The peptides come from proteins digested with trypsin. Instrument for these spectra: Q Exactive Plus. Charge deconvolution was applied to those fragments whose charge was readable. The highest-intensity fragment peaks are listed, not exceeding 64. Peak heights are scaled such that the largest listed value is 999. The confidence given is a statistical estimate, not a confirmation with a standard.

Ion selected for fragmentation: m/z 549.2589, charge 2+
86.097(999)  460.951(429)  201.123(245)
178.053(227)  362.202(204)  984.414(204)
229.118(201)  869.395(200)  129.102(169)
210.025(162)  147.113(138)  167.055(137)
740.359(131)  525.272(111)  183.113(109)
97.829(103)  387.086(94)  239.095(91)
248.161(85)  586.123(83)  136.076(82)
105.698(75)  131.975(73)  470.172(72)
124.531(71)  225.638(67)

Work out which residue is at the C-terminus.
K = lysine.

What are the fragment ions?
86.097 [imm L/I] | 129.102 [y1-18] | 136.076 [imm Y] | 147.113 [y1] | 201.123 [a2] | 229.118 [b2] | 248.161 [y2] | 362.202 [y3] | 525.272 [y4] | 740.359 [y6] | 869.395 [y7] | 984.414 [y8]

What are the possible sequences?
LDESQYNTK 0.99

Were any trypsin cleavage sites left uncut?
No site was missed.

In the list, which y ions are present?
y1, y2, y3, y4, y6, y7 and y8.

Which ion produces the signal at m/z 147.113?
The ion y1 accounts for m/z 147.113: the last residue (K), charge 1+.